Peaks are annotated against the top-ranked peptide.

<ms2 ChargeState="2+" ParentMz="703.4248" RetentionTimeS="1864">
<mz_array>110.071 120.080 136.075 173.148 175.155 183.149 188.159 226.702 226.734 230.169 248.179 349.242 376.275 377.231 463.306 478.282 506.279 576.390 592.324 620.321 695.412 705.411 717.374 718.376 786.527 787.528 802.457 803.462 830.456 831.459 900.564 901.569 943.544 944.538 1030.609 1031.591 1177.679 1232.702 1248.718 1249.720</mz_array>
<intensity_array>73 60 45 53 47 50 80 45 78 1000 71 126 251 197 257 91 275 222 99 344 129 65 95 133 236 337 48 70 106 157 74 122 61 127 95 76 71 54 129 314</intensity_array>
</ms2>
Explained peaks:
- tag ion, 230.169
- b(3), 620.321
- b(2), 506.279
- y(2), 463.306
- y(1), 376.275
- y(5), 786.527
- y(3), 576.390
- a(1), 349.242
- b(5), 830.456
- a(3), 592.324
- b(4), 717.374
- a(2), 478.282
- y(6), 900.564
- b(6), 943.544
- immonium F, 120.080
- a(5), 802.457
Proposed peptides:
1. (tmt)-FENPILSK(tmt) (confidence 0.99)
Precursor mass error: -2.3 ppm; Intensity explained: 56%; Cleavages seen: 6 of 7; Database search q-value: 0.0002; Measured neutral mass: 1404.835 Da; Stretches of unproven order: F1-E2

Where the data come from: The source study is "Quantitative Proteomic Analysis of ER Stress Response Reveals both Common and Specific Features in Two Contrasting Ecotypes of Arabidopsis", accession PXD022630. The sample was obtained from Arabidopsis thaliana. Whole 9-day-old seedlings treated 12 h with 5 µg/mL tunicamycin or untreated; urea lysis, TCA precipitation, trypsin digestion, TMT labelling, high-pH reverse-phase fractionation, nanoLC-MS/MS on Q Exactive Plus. Sample conditions: material: whole seedlings. The peptides come from proteins digested with trypsin. The fragmentation method was HCD.